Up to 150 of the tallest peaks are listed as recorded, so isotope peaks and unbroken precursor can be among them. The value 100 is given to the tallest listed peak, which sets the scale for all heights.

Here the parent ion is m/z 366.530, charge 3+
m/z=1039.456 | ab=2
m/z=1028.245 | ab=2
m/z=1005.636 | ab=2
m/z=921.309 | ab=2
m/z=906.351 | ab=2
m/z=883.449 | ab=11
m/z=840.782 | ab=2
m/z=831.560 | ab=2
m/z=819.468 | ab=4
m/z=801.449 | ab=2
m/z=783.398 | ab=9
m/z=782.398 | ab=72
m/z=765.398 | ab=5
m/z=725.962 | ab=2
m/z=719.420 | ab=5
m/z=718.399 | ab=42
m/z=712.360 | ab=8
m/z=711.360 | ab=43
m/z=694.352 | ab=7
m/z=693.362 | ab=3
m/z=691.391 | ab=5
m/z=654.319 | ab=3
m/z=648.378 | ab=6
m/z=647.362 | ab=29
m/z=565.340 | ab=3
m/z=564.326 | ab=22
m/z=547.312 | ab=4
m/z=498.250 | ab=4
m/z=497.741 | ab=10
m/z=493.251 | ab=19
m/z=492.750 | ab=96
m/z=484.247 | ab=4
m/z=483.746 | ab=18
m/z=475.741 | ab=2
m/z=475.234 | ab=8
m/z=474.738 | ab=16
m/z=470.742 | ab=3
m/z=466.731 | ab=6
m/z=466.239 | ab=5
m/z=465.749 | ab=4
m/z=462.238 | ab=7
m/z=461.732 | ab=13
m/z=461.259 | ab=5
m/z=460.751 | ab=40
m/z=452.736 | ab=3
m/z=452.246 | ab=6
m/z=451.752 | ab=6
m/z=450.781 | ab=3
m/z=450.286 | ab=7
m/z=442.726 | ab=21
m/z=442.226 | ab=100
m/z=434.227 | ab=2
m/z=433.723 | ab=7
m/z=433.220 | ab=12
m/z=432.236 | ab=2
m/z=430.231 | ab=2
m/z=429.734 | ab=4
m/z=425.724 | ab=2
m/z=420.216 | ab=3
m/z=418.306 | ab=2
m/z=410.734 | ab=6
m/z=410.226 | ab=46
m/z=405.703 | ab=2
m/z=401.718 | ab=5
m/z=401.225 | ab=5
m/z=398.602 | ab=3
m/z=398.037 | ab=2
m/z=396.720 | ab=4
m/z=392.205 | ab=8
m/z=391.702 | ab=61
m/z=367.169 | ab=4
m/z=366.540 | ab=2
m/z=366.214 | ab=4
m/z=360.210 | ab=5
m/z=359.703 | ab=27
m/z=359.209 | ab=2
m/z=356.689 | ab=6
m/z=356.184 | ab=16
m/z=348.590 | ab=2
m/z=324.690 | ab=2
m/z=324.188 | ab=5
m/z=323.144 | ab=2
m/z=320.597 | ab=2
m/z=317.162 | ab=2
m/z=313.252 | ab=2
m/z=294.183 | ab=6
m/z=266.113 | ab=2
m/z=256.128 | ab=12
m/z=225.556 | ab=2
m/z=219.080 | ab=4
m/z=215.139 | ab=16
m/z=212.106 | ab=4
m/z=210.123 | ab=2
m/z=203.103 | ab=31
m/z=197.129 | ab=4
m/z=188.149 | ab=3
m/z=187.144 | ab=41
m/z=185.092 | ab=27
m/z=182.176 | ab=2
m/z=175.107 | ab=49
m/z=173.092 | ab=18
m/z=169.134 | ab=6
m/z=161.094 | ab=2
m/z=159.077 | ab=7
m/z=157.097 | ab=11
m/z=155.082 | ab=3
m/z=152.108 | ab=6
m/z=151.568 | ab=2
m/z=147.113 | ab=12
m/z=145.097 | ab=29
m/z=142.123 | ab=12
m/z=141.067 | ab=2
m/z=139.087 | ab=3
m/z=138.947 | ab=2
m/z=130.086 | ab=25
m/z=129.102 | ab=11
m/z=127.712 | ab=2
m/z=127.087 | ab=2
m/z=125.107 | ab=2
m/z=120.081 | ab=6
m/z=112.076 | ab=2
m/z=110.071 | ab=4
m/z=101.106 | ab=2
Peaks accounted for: 147.113 y1 +K; 294.183 y2 +F; 450.286 y3 +R; 564.326 y4 +N; 711.360 y5 +M[Oxidation]; 356.184 y5++; 782.398 y6 +A; 391.702 y6++; 883.449 y7 +T; 442.226 y7++; 492.750 y8++ +T; 215.139 b2 +LT; 129.102 y1-H2O; 130.086 y1-NH3; 647.362 y5-CH4SO; 324.188 y5-CH4SO++; 718.399 y6-CH4SO; 359.703 y6-CH4SO++; 410.226 y7-CH4SO++; 433.220 y7-H2O++; 460.751 y8-CH4SO++; 483.746 y8-H2O++; 197.129 b2-H2O; 187.144 a2; 145.097 internal TA-CO; 155.082 internal TA-H2O; 173.092 internal TA; 175.107 internal TT-CO; 185.092 internal TT-H2O; 203.103 internal TT; 219.080 internal AM[Oxidation]; 101.106 imm. K; 120.081 imm. F; 188.149 a2 M+1; 324.690 y5-CH4SO++ M+1; 356.689 y5++ M+1; 392.205 y6++ M+1; 433.723 y7-H2O++ M+1; 434.227 y7-H2O++ M+2; 442.726 y7++ M+1; 484.247 y8-H2O++ M+1; 493.251 y8++ M+1; 712.360 y5 M+1; 783.398 y6 M+1
Call: LTTAM[Oxidation]NRFK (prob. 0.99)
Theoretical neutral mass: 1096.5699 Da
Explained intensity: 76%
Bonds covered: 8 of 8
From protein: Mixed lineage kinase domain-like protein (MLKL, Q8NB16)
Organism: Homo sapiens
Precursor neutral mass: 1096.568 Da

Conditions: The specimen is from Homo sapiens. Protease used: trypsin. Fragmentation was done with HCD.